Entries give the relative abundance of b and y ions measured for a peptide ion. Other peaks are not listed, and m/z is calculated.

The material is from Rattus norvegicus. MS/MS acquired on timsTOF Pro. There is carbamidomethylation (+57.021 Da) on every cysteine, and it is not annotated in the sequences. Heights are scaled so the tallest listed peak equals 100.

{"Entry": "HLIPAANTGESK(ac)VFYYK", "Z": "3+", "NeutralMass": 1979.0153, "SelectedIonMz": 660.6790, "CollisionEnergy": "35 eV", "mass_to_charge": [251.150, 310.176, 359.206, 364.234, 409.730, 461.287, 473.239, 502.762, 532.324, 581.793, 603.361, 620.308, 631.330, 632.316, 689.338, 717.404, 719.376, 754.399, 818.452, 875.473, 889.482, 976.514, 1004.516, 1091.548, 1105.556, 1162.578, 1263.626, 1448.706], "I": [31, 25, 39, 48, 30, 39, 100, 36, 73, 34, 90, 51, 21, 39, 52, 65, 55, 27, 19, 14, 27, 62, 26, 12, 30, 5, 21, 4], "ann": ["b_2", "y_2", "b_7 2+", "b_3", "b_8 2+", "b_4", "y_3", "b_10 2+", "b_5", "y_9 2+", "b_6", "y_4", "b_12 2+", "y_10 2+", "y_11 2+", "b_7", "y_5", "b_14 2+", "b_8", "b_9", "y_6", "y_7", "b_10", "b_11", "y_8", "y_9", "y_10", "y_12"]}

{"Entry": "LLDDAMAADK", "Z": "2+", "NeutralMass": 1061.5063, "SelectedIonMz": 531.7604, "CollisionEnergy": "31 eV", "mass_to_charge": [227.175, 262.140, 333.177, 342.202, 404.214, 457.229, 535.254, 606.292, 721.319, 836.345, 949.430], "I": [18, 22, 14, 23, 18, 17, 17, 25, 43, 100, 19], "ann": ["b_2", "y_2", "y_3", "b_3", "y_4", "b_4", "y_5", "y_6", "y_7", "y_8", "y_9"]}

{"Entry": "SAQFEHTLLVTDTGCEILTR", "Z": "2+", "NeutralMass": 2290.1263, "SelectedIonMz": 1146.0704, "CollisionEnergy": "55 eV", "mass_to_charge": [389.251, 563.246, 631.377, 700.305, 791.408, 801.353, 914.437, 949.477, 1027.521, 1126.589, 1165.552, 1227.637, 1264.620, 1342.664, 1377.704, 1490.788], "I": [69, 71, 84, 10, 73, 59, 87, 100, 10, 32, 27, 10, 30, 72, 11, 43], "ann": ["y_3", "b_5", "y_5", "b_6", "y_6", "b_7", "b_8", "y_8", "b_9", "b_10", "y_10", "b_11", "y_11", "b_12", "y_12", "y_13"]}

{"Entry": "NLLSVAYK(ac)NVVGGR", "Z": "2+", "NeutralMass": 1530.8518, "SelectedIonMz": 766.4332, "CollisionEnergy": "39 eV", "mass_to_charge": [228.134, 289.162, 341.218, 388.230, 428.250, 487.299, 527.319, 598.356, 601.342, 761.419, 771.447, 931.525, 934.510, 1005.548, 1045.568, 1104.616, 1144.636, 1191.648, 1243.704, 1304.732], "I": [48, 73, 35, 46, 68, 57, 31, 7, 77, 48, 62, 35, 100, 92, 18, 39, 27, 32, 45, 28], "ann": ["b_2", "y_3", "b_3", "y_4", "b_4", "y_5", "b_5", "b_6", "y_6", "b_7", "y_7", "b_8", "y_8", "y_9", "b_9", "y_10", "b_10", "y_11", "b_11", "y_12"]}

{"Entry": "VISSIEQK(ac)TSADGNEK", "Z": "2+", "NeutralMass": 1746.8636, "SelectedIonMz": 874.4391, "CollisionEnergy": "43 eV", "mass_to_charge": [213.160, 276.155, 300.192, 387.224, 390.198, 447.220, 500.308, 562.247, 629.350, 633.284, 720.316, 757.409, 821.364, 927.515, 991.469, 1028.562, 1119.528, 1186.631, 1248.570, 1301.658, 1361.654, 1448.686, 1535.718], "I": [27, 64, 49, 26, 26, 34, 50, 52, 29, 82, 100, 30, 54, 18, 25, 30, 40, 5, 25, 49, 13, 11, 11], "ann": ["b_2", "y_2", "b_3", "b_4", "y_3", "y_4", "b_5", "y_5", "b_6", "y_6", "y_7", "b_7", "y_8", "b_8", "y_9", "b_9", "y_10", "b_11", "y_11", "b_12", "y_12", "y_13", "y_14"]}

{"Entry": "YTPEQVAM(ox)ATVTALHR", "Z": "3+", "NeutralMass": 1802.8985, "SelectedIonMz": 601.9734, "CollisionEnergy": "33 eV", "mass_to_charge": [265.118, 299.177, 312.178, 399.235, 425.262, 491.214, 496.299, 508.271, 543.790, 593.324, 597.347, 619.272, 657.353, 696.415, 718.341, 721.875, 770.401, 789.378, 797.463, 868.500, 1015.535, 1086.572, 1185.641], "I": [26, 41, 15, 29, 68, 20, 48, 32, 32, 17, 75, 17, 30, 55, 13, 40, 100, 27, 44, 15, 18, 35, 6], "ann": ["b_2", "y_5 2+", "y_2", "y_7 2+", "y_3", "b_4", "y_4", "y_9 2+", "y_10 2+", "y_11 2+", "y_5", "b_5", "y_12 2+", "y_6", "b_6", "y_13 2+", "y_14 2+", "b_7", "y_7", "y_8", "y_9", "y_10", "y_11"]}

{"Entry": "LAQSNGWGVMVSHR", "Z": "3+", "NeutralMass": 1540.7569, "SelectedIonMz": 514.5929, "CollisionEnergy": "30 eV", "mass_to_charge": [312.178, 313.187, 399.210, 486.248, 498.278, 514.262, 514.758, 571.283, 629.319, 714.844, 728.387, 757.363, 785.409, 814.384, 913.453, 971.488, 1028.509, 1229.584, 1230.594], "I": [43, 41, 66, 67, 59, 69, 79, 39, 67, 46, 24, 46, 100, 39, 41, 29, 40, 12, 15], "ann": ["y_2", "b_3", "y_3", "y_8 2+", "y_4", "b_5", "y_9 2+", "b_6", "y_5", "y_13 2+", "y_6", "b_7", "y_7", "b_8", "b_9", "y_8", "y_9", "y_11", "b_12"]}

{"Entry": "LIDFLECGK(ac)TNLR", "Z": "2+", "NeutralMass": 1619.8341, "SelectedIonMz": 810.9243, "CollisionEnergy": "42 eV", "mass_to_charge": [227.175, 288.203, 342.202, 402.246, 489.271, 503.294, 602.355, 673.399, 730.421, 731.397, 890.451, 891.428, 948.450, 1019.494, 1118.555, 1132.578, 1219.603, 1279.646, 1333.646, 1394.673], "I": [18, 27, 64, 24, 88, 100, 32, 35, 94, 36, 91, 24, 30, 71, 20, 64, 39, 24, 4, 26], "ann": ["b_2", "y_2", "b_3", "y_3", "b_4", "y_4", "b_5", "y_5", "y_6", "b_6", "y_7", "b_7", "b_8", "y_8", "b_9", "y_9", "b_10", "y_10", "b_11", "y_11"]}

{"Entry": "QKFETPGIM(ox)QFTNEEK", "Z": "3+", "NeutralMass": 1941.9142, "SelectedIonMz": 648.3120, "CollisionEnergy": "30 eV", "mass_to_charge": [451.243, 521.729, 533.272, 620.289, 634.320, 655.308, 705.832, 767.357, 788.394, 843.888, 895.416, 901.478, 1042.451, 1048.513, 1176.572, 1410.657], "I": [68, 95, 68, 93, 72, 67, 80, 100, 67, 67, 40, 52, 40, 32, 57, 24], "ann": ["b_8 2+", "y_8 2+", "b_4", "y_5", "b_5", "y_11 2+", "y_12 2+", "y_6", "b_7", "y_14 2+", "y_7", "b_8", "y_8", "b_9", "b_10", "y_12"]}

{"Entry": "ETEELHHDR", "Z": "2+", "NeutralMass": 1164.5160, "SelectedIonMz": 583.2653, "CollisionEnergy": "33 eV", "mass_to_charge": [231.098, 290.146, 427.205, 489.183, 564.264, 602.267, 677.348, 739.326, 806.390, 876.385, 935.433, 991.412, 1036.481], "I": [3, 64, 24, 42, 100, 23, 66, 29, 60, 22, 19, 18, 16], "ann": ["b_2", "y_2", "y_3", "b_4", "y_4", "b_5", "y_5", "b_6", "y_6", "b_7", "y_7", "b_8", "y_8"]}

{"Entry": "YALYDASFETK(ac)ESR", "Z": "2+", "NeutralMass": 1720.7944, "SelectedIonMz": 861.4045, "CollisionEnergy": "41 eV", "mass_to_charge": [235.108, 348.192, 391.194, 511.255, 561.299, 626.282, 662.347, 697.319, 784.351, 791.389, 931.420, 938.458, 1025.490, 1060.462, 1096.527, 1161.510, 1211.554, 1374.617, 1460.658, 1487.701], "I": [72, 80, 40, 31, 28, 46, 20, 47, 43, 76, 21, 57, 100, 19, 45, 26, 71, 28, 11, 5], "ann": ["b_2", "b_3", "y_3", "b_4", "y_4", "b_5", "y_5", "b_6", "b_7", "y_6", "b_8", "y_7", "y_8", "b_9", "y_9", "b_10", "y_10", "y_11", "b_12", "y_12"]}

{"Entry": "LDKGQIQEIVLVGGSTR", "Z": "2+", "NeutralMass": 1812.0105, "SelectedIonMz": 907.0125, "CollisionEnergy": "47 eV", "mass_to_charge": [357.213, 414.235, 477.242, 542.293, 576.310, 655.377, 689.394, 783.436, 788.462, 901.547, 1025.563, 1030.589, 1124.631, 1158.648, 1271.732, 1399.790, 1456.812], "I": [57, 69, 84, 75, 62, 77, 100, 27, 68, 62, 43, 20, 46, 37, 25, 49, 44], "ann": ["b_3", "b_4", "y_5", "b_5", "y_6", "b_6", "y_7", "b_7", "y_8", "y_9", "b_9", "y_10", "b_10", "y_11", "y_12", "y_13", "y_14"]}